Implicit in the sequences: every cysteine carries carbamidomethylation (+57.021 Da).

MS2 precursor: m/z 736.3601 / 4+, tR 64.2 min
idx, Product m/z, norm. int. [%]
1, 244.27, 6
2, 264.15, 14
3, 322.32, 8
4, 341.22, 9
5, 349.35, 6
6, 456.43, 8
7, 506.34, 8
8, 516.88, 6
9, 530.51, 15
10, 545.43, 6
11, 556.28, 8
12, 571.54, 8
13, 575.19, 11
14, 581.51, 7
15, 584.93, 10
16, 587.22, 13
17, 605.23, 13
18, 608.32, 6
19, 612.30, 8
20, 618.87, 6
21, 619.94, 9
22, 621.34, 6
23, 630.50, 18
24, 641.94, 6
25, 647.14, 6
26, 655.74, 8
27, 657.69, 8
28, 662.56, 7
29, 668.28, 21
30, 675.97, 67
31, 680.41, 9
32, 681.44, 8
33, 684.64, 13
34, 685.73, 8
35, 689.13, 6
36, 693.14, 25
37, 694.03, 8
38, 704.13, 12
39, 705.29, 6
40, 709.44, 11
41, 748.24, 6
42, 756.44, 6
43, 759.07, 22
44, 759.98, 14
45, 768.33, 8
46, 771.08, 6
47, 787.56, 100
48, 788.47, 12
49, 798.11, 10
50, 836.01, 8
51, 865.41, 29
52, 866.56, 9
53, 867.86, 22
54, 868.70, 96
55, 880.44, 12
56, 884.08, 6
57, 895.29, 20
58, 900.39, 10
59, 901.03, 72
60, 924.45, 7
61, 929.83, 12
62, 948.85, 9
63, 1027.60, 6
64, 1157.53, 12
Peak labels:
b3 244.27
b4 341.22
y15^3+ 506.34
y10^2+ 530.51
y6 621.34
y12^2+ 630.50
b7 680.41
y15^2+ 759.07
y7 768.33
y16^2+ 787.56
y22^3+ 798.11
y8 865.41
y8 M+1 866.56
y17^2+ 880.44
y26^3+ 929.83
y27^3+ 948.85
Rank 1: VGSPPLEKFNNWGGSLSLGHPFGATGCR (90%)
Modified residues: only the fixed ones | Molecular formula: C131H196N38O38S | Theoretical neutral mass: 2941.4293 Da | Precursor mass error: -6.1 ppm | Intensity explained: 30% | Bond coverage: 14 of 27

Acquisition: Organism(s): Sus scrofa domesticus. Sample details: strain: Pietrain; material: epididymal spermatozoa; health: mature fertile; fraction: gel band 14; extract: SDS extraction, SDS-PAGE in-gel tryptic digest. Protease: trypsin. Instrument: LTQ Orbitrap Velos, CID. Expect fragment mass errors of up to 0.5 m/z.